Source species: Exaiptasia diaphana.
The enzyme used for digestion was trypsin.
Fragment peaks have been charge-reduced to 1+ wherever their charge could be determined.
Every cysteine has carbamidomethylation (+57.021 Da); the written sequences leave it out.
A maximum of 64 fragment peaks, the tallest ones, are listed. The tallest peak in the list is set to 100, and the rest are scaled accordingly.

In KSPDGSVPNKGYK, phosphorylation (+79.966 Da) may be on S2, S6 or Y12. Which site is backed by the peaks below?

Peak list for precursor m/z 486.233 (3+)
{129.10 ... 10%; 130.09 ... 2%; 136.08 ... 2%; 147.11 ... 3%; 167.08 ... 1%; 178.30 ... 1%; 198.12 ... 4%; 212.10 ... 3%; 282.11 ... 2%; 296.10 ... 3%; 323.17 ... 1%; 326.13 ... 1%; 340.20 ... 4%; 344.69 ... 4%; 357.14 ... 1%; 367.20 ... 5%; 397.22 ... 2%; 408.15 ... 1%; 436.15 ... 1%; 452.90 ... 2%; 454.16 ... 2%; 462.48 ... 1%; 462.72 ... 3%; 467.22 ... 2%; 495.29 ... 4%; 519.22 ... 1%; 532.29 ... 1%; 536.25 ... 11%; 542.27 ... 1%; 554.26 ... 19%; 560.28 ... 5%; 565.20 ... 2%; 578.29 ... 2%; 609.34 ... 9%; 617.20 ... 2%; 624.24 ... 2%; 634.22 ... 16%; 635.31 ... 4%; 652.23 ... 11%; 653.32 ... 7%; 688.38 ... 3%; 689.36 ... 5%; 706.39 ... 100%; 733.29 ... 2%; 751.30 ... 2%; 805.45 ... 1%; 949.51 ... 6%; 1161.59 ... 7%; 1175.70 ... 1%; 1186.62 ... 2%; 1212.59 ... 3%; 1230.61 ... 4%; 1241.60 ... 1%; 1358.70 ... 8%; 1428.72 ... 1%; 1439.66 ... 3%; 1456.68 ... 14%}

The position is S2, as in KS[Phospho]PDGSVPNKGYK. Fits S2, not S6: b2 at 296.10, y9 at 949.51 and y11 at 1161.59. A fit to y5 at 609.34, b6 at 652.23 and y6 at 706.39 is obtained with S2 and not with Y12.

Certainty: 0.99
Explained peaks: 706.39 [y6], 554.26 [b6-H3PO4], 634.22 [b6-H2O], 1456.68 [p], 652.23 [b6], 129.10 [y1-H2O], 609.34 [y5], 1161.59 [y11], 653.32 [b7-H3PO4], 949.51 [y9], 689.36 [y6-NH3], 367.20 [y3], 560.28 [internal PNKGY], 340.20 [internal PNK], 495.29 [y4], 198.12 [b2-H3PO4], 1230.61 [y12-H3PO4], 1212.59 [b12-H3PO4], 296.10 [b2], 147.11 [y1], 212.10 [internal PN], 467.22 [b5-H3PO4], 565.20 [b5], 397.22 [internal PNKG], 733.29 [b7-H2O], 130.09 [y1-NH3], 136.08 [imm. Y], 624.24 [a6], 751.30 [b7], 805.45 [y7], 357.14 [internal PDGS]